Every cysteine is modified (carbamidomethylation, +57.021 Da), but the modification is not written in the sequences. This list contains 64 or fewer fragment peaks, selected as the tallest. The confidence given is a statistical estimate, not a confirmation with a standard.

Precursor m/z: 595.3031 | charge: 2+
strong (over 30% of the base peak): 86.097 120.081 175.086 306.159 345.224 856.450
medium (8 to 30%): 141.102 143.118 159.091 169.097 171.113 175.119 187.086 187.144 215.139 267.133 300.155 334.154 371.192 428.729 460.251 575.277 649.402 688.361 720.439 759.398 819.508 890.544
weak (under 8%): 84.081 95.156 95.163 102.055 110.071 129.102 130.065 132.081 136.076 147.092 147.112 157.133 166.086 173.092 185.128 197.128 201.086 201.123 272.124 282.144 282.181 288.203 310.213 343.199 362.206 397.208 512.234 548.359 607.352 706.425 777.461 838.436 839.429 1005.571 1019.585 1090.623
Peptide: FWPAIDDGLR, probability 99%
Modified residues: none; Molecular formula: C56H80N14O15; Precursor mass error: -0.9 ppm; Explained intensity: 59%; Backbone bonds with an ion: 8 of 9; Precursor neutral mass: 1188.592 Da
Interpreted peaks: [(86.097, "imm(L/I)"), (120.081, "imm(F)"), (141.102, "internal PA-CO"), (157.133, "internal AI-CO"), (159.091, "imm(W)"), (169.097, "internal PA"), (175.119, "y(1)+"), (185.128, "internal AI"), (282.181, "internal PAI"), (288.203, "y(2)+"), (306.159, "a(2)+"), (334.154, "b(2)+"), (345.224, "y(3)+"), (397.208, "internal PAID"), (428.729, "y(8)++"), (460.251, "y(4)+"), (512.234, "internal PAIDD"), (575.277, "y(5)+"), (688.361, "y(6)+"), (759.398, "y(7)+"), (838.436, "y(8)-H2O+"), (839.429, "y(8)-NH3+"), (856.450, "y(8)+")]
Probable co-eluting peptide: VAEAVATFLIR (2+), giving b(2)+ 171.113, b(3)+ 300.155, b(4)+ 371.192, y(5)+ 649.402, y(6)+ 720.439, y(7)+ 819.508, y(8)+ 890.544, y(9)+ 1019.585, y(10)+ 1090.623

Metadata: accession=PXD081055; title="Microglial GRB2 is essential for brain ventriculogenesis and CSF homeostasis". The sample was prepared from Mus musculus. Digestion: trypsin. Mass spectrometer: Q Exactive Plus. Fragmentation method: HCD.